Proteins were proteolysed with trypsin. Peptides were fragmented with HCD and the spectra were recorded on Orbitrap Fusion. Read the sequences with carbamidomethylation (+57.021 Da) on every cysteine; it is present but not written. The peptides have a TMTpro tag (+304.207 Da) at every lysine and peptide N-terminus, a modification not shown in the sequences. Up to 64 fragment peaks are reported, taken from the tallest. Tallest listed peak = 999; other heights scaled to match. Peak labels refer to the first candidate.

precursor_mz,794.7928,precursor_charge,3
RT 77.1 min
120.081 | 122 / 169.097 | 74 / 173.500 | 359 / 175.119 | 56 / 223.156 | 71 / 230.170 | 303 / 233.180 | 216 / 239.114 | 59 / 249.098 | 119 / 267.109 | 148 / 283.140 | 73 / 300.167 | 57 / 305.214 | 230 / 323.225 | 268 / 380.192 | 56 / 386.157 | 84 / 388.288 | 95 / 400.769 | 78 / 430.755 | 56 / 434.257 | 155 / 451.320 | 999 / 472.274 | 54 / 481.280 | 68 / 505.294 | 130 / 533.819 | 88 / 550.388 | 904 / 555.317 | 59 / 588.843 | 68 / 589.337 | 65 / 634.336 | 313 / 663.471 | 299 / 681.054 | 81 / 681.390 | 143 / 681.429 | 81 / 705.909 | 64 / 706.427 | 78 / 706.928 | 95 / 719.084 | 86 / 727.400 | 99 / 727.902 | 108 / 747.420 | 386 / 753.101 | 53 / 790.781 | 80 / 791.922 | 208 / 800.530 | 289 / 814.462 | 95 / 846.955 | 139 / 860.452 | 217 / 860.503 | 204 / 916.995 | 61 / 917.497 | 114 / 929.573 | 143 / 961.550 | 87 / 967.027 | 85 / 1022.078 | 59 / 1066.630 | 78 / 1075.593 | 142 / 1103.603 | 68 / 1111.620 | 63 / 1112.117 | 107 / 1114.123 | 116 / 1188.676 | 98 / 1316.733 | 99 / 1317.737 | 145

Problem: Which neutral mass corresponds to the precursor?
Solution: By the relation M = (m/z − 1.00728) × 3, M is 2381.357 Da.

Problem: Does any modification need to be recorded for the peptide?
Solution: No.

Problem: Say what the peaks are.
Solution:
451.320,y1 +K
550.388,y2 +V
663.471,y3 +I
800.530,y4 +H
400.769,y4^2
929.573,y5 +E
1066.630,y6 +H
533.819,y6^2
434.257,b1 +E
505.294,b2 +A
634.336,b3 +E
747.420,b4 +L
860.503,b5 +L
961.550,b6 +T
1075.593,b7 +N
1188.676,b8 +L
1316.733,b9 +Q
727.400,b10^2 +H
791.922,b11^2 +E
860.452,b12^2 +H
916.995,b13^2 +I
588.843,y7-18^2
589.337,y7-17^2
239.114,int. HE-28
249.098,int. HE-18
267.109,int. HE
380.192,int. EHI
305.214,intact tag
727.902,b10^2+i
917.497,b13^2+i
1317.737,b9+i

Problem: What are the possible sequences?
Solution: EAELLTNLQHEHIVK, probability 99%

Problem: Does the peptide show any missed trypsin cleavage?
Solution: Zero missed sites.

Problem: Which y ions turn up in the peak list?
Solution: y1, y2, y3, y4, y5 and y6.

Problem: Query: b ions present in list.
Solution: b1, b2, b3, b4, b5, b6, b7, b8, b9, b10, b11, b12 and b13.

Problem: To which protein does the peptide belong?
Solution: BDNF/NT-3 growth factors receptor (Ntrk2, Q63604), residues 587 to 601; number of other genes with the same peptide: 2.